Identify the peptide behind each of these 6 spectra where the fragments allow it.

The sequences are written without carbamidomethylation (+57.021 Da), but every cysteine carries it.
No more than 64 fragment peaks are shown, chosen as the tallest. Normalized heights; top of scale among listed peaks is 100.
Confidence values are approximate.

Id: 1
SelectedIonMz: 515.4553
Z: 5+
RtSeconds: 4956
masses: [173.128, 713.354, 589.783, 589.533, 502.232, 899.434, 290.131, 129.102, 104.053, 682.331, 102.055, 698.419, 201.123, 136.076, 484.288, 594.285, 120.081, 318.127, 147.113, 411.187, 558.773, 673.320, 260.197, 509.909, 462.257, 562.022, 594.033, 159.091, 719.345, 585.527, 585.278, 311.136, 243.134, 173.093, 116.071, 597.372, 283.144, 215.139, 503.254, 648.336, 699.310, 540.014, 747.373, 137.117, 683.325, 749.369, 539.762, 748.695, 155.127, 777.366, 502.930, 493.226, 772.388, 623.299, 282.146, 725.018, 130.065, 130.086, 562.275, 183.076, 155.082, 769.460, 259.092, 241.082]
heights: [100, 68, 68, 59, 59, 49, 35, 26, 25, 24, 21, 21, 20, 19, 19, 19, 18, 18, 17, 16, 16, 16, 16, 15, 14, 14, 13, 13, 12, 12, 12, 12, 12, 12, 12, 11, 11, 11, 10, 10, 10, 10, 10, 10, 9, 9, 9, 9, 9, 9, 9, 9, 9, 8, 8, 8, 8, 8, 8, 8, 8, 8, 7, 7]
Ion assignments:
147.113  y1 +K
260.197  y2 +I
682.331  y16(3+)
725.018  y17(3+) +Q
748.695  y18(3+) +A
201.123  b2 +SL
129.102  y1-H2O
130.086  y1-NH3
173.128  a2
102.055  E immonium
136.076  Y immonium
Best match: SLEAQAEKYSQKEDRYEEEIK - 0.90
PTMs: none
Matched intensity: 23%
Organism: Homo sapiens
Residues the ladder does not order: S1-L2, A6-E19

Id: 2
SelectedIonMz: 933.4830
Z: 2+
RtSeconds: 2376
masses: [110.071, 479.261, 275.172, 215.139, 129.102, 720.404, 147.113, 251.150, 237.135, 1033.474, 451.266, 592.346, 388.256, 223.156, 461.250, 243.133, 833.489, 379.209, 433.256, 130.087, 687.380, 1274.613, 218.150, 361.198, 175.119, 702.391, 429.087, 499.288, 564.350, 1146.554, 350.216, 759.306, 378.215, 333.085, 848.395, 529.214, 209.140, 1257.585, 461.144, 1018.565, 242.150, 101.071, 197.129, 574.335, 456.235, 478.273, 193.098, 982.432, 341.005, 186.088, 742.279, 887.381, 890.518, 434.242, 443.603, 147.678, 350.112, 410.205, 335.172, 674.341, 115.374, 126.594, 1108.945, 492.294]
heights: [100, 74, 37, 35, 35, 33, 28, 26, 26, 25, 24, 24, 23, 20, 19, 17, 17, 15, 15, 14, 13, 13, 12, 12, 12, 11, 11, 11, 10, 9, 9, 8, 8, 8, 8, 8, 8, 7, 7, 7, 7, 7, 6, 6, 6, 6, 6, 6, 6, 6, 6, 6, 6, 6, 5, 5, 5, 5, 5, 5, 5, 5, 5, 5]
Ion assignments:
147.113  y1 +K
218.150  y2 +A
275.172  y3 +G
388.256  y4 +I
848.395  y8
1033.474  y10 +GQ
1146.554  y11 +I
1274.613  y12 +Q
243.133  b2 +EI
479.261  b4 +VH
592.346  b5 +I
720.404  b6 +Q
833.489  b7 +I
890.518  b8 +G
1018.565  b9 +Q
129.102  y1-H2O
130.087  y1-NH3
499.288  y5-NH3
1257.585  y12-NH3
461.250  b4-H2O
574.335  b5-H2O
702.391  b6-H2O
215.139  a2
451.266  a4
564.350  a5
186.088  internal GQ
209.140  internal VH-CO
223.156  internal HI-CO
237.135  internal VH
242.150  internal IQ
251.150  internal HI
333.085  internal CGN[Deamidated]
350.216  internal IVH
379.209  internal HIQ
461.144  internal QCGN[Deamidated]
492.294  internal HIQI
101.071  Q immonium
110.071  H immonium
Best match: EIVHIQIGQCGN[Deamidated]QIGAK - 0.60 / EIVHIQIGQCGNQ[Deamidated]IGAK - 0.30 / EIVHIQIGQ[Deamidated]CGNQIGAK - 0.05
Organism: Homo sapiens

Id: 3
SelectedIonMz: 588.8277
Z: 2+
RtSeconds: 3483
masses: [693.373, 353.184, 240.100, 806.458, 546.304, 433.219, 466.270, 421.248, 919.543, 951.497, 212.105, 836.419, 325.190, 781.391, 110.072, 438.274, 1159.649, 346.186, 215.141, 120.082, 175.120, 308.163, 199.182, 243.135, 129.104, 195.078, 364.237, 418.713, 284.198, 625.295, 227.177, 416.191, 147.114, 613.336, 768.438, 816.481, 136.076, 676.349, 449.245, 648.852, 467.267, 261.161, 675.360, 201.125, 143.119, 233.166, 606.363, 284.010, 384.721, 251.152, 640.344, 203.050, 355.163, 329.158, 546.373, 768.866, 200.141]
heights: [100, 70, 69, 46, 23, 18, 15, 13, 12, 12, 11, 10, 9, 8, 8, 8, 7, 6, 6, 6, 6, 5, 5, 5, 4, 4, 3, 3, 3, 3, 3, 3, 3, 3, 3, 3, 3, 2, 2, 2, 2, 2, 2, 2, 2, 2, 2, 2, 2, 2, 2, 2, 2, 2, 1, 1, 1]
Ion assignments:
175.120  y1 +R
346.186  y3 +GN
433.219  y4 +S
546.304  y5 +L
693.373  y6 +F
806.458  y7 +I
919.543  y8 +L
329.158  y3-NH3
416.191  y4-NH3
675.360  y6-H2O
676.349  y6-NH3
240.100  b2-H2O
353.184  b3-H2O
466.270  b4-H2O
613.336  b5-H2O
199.182  internal LI-CO
201.125  internal LS
227.177  internal LI
233.166  internal IF-CO
261.161  internal IF
120.082  F immonium
Best match: [Acetyl]-TNLIFLSGNR - 0.99
PTMs: acetylation on the N-terminus
Matched intensity: 71%
Organism: Homo sapiens
Residues the ladder does not order: T1-N2, G8-N9

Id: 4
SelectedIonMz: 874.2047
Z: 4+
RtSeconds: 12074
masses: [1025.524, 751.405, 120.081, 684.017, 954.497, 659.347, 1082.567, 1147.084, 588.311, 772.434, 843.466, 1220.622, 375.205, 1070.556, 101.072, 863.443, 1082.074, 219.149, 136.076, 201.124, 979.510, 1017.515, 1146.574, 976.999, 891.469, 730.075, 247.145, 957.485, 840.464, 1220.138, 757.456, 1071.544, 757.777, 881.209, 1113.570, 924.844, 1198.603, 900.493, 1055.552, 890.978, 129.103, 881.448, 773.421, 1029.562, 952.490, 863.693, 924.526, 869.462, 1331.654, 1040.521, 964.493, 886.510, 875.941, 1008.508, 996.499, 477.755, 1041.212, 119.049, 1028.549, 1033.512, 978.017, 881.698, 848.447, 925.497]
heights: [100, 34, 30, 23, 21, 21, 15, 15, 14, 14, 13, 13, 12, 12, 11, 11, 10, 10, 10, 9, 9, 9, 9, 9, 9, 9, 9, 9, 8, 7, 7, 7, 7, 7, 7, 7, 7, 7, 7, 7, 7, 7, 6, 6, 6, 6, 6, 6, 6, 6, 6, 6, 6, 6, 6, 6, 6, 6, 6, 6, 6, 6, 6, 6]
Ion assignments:
588.311  y4
890.978  y14(2+)
976.999  y16(2+) +GD
1025.524  y17(2+) +P
684.017  y17(3+)
1082.074  y18(2+) +L
1146.574  y19(2+) +E
1220.138  y20(2+) +F
1040.521  y27(3+)
247.145  b2 +VF
375.205  b3 +Q
840.464  b8
1055.552  b10 +SQ
1331.654  b12 +FE
1070.556  y8-NH3
751.405  b7-H2O
219.149  a2
101.072  Q immonium
120.081  F immonium
1082.567  y18(2+) M+1
1147.084  y19(2+) M+1
Best match: VFQPSPLASQFELPGDFFNLTAEEIKREQR - 0.90
PTMs: none
Matched intensity: 51%
Organism: Homo sapiens
Residues the ladder does not order: V1-F2, P4-A8, S9-Q10, G15-D16, F17-K26, R27-R30

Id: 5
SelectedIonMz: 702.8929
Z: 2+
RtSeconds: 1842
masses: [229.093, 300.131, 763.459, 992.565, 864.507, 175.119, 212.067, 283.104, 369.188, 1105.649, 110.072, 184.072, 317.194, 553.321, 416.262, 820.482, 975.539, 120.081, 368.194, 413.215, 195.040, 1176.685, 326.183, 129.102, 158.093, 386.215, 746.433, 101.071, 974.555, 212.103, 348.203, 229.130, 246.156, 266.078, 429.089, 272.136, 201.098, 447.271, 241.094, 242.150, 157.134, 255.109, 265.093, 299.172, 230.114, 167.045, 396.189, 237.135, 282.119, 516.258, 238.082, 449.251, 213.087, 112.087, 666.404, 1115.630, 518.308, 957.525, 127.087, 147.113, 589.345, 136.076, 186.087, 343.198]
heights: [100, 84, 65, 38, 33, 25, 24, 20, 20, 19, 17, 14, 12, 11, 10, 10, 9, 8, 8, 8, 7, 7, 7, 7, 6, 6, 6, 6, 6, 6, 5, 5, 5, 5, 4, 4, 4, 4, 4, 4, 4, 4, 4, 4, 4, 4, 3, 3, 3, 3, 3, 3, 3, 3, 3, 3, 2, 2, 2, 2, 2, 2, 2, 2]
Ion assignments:
175.119  y1 +R
246.156  y2 +A
317.194  y3 +A
416.262  y4 +V
553.321  y5 +H
666.404  y6 +L
763.459  y7 +P
864.507  y8 +T
992.565  y9 +Q
1105.649  y10 +L
1176.685  y11 +A
229.093  b2 +NN
300.131  b3 +A
413.215  b4 +L
158.093  y1-NH3
229.130  y2-NH3
746.433  y7-NH3
974.555  y9-H2O
975.539  y9-NH3
212.067  b2-NH3
282.119  b3-H2O
283.104  b3-NH3
396.189  b4-NH3
201.098  a2
272.136  a3
186.087  internal NA
212.103  internal QT-H2O
230.114  internal QT
237.135  internal HV
242.150  internal LQ
299.172  internal NAL
343.198  internal LQT
348.203  internal PLH
447.271  internal PLHV
449.251  internal TPLH
518.308  internal PLHVA
589.345  internal PLHVAA
101.071  Q immonium
110.072  H immonium
112.087  R-NH3 immonium
Best match: NNALQTPLHVAAR - 0.99
PTMs: none
Matched intensity: 81%
Organism: Homo sapiens
Residues the ladder does not order: none

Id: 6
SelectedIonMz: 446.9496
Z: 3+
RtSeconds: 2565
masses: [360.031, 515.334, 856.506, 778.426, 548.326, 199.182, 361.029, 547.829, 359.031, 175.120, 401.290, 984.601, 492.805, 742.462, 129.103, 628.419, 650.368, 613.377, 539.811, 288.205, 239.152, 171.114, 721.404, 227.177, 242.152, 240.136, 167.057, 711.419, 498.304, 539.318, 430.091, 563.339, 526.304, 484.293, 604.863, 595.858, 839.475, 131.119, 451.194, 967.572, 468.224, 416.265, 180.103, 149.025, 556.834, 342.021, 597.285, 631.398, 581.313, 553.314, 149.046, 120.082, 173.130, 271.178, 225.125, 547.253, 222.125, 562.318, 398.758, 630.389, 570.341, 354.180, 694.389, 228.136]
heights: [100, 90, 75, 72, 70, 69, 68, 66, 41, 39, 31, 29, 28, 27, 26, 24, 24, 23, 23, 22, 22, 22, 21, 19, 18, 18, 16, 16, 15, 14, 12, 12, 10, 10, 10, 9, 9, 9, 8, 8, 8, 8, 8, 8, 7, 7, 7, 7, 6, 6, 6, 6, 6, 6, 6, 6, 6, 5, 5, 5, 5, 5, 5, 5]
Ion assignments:
175.120  y1 +R
288.205  y2 +L
401.290  y3 +L
515.334  y4 +N
628.419  y5 +L
742.462  y6 +N
856.506  y7 +N
984.601  y8 +K
492.805  y8(2+)
556.834  y9(2+) +Q
613.377  y10(2+) +L
227.177  b2 +IL
711.419  b6
271.178  y2-NH3
498.304  y4-NH3
839.475  y7-NH3
967.572  y8-NH3
484.293  y8-NH3(2+)
548.326  y9-NH3(2+)
604.863  y10-NH3(2+)
694.389  b6-NH3
199.182  a2
228.136  internal NL
242.152  internal LQ
Best match: ILQKNNLNLLR - 0.99
PTMs: none
Matched intensity: 48%
Organism: Homo sapiens
Residues the ladder does not order: none

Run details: Sample: Homo sapiens. Enzyme: trypsin. Fragmentation: HCD.